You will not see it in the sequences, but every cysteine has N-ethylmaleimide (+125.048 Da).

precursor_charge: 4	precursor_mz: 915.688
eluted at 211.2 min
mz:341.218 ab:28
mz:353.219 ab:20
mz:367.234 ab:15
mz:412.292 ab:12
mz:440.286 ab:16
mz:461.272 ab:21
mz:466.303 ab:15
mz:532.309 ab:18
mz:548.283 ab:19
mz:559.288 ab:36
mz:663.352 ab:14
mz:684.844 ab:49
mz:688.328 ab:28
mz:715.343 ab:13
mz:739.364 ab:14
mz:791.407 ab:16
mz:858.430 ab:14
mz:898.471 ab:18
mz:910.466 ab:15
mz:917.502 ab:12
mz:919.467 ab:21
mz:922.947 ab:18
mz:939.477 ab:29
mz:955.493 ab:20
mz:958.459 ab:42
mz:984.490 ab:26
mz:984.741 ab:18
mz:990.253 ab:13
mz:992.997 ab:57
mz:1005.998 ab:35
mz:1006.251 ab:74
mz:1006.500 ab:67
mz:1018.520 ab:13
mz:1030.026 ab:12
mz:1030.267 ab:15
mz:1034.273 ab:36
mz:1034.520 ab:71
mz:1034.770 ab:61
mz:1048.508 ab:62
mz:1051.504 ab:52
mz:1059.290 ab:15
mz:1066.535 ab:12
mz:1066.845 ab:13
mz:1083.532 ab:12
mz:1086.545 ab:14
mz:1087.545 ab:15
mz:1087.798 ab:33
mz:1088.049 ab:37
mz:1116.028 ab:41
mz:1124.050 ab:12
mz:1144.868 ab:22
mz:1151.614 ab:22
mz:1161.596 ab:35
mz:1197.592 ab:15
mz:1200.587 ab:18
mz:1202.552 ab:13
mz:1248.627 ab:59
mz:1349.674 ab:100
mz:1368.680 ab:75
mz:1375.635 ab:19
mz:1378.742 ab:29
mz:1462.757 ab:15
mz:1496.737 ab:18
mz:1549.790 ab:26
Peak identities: y12 1375.635, y15^2+ 858.430, y16^2+ 922.947, y17^2+ 958.459, y18^2+ 1051.504, y19^2+ 1116.028, y30^3+ 1144.868, b11 1202.552, b13^2+ 715.343
Assignment: NIADESKESIDNLEWAENLIAESEEQSNKEPK
Estimated confidence: strong
Modifications: none
Monoisotopic mass: 3658.7122 Da
Explained intensity: 13%
Precursor neutral mass: 3658.723 Da

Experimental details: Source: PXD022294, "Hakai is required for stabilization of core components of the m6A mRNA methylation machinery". The biological source of the sample is Drosophila melanogaster. Recorded for this sample: strain: S2R+; material: cells; genotype: control knockdown (lacZ dsRNA). Proteins were digested with trypsin. Fragmentation: HCD; instrument: Q Exactive Plus.